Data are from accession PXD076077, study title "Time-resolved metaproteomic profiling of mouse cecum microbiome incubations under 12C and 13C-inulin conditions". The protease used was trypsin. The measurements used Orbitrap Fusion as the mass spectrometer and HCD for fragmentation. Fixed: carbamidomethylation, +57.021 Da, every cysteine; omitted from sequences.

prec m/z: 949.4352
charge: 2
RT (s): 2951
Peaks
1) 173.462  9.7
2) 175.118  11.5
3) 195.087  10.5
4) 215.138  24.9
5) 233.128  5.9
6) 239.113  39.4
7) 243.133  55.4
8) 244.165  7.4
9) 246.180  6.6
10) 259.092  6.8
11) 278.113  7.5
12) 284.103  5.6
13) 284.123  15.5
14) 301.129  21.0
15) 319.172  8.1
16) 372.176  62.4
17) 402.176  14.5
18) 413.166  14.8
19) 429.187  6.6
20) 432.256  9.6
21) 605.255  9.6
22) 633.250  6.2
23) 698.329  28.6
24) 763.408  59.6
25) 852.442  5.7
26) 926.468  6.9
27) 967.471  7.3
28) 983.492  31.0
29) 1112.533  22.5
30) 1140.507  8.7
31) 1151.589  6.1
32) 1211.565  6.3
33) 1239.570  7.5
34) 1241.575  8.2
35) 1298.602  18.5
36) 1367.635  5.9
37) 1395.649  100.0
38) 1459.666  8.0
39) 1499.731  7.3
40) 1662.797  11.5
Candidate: LEEMPGEEGYPAYLGSR
Conf.: 99%
PTMs: none; Elemental formula: C83H124N20O29S; Precursor mass error: -0.3 ppm; Explained intensity: 69%; Bond coverage: 12 of 16; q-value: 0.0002; Precursor neutral mass: 1896.856 Da
Assigned peaks:
175.118,y1
215.138,a2
243.133,b2
259.092,int. EE
284.123,int. PGE
319.172,y3
372.176,b3
413.166,int. PGEE
432.256,y4
633.250,int. PGEEGY
698.329,y13^2+
763.408,y7
926.468,y8
983.492,y9
1112.533,y10
1241.575,y11
1298.602,y12
1395.649,y13